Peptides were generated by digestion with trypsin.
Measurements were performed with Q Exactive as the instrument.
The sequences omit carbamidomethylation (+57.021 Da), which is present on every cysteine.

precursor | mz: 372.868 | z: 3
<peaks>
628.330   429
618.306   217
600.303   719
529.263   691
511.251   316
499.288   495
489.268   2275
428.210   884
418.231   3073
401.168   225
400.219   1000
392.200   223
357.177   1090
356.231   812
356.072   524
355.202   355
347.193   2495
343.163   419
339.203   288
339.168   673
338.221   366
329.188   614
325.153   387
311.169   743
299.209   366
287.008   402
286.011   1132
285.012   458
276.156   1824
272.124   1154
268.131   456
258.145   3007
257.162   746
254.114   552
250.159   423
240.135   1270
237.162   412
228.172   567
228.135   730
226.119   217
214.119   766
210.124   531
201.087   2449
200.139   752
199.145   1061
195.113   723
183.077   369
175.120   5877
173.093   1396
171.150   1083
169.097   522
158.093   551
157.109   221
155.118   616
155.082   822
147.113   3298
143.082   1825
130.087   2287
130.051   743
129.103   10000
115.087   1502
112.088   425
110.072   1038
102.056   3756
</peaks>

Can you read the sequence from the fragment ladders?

From precursor m/z 372.868 and charge 3+, the neutral mass comes to 1115.582 Da.

y fragments, read from the C-terminus, starting with one water and one proton (19.018):
y1 147.113: +128.095 = K
y2 276.156: +129.043 = E
y3 347.193: +71.037 = A
y4 418.231: +71.038 = A
y5 489.268: +71.037 = A
y6 618.306: +129.038 = E
What remains between the final y ion and the whole peptide (MH+)? 498.28 = an unread stretch

The b series goes from the N-terminus, and its starting value is a proton (1.007):
b2 228.172: +227.165 = a gap consistent with K + V
b3 299.209: +71.037 = A
b5 499.288: +200.079 = a gap consistent with A + E
b6 628.330: +129.042 = E

These steps get as far as {227.165}A{200.079}EAAAEK, leaving the gaps open.

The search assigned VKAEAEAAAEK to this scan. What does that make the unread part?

- VK: calculated 227.163, observed 227.165
- EA: calculated 200.080, observed 200.079
Peptide mass: 1115.582 Da (calculated).

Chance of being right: 99%
Annotated peaks:
immonium E 102.06
y1-H2O 129.10
y1-NH3 130.09
y1 147.11
internal AAA 214.12
b2 228.17
internal AEA-H2O 254.11
y2-H2O 258.15
internal AEA 272.12
y2 276.16
b3 299.21
internal AEAA 343.16
y3 347.19
y4-H2O 400.22
internal AEAE 401.17
y4 418.23
y5 489.27
b5 499.29
y6-H2O 600.30
y6 618.31
b6 628.33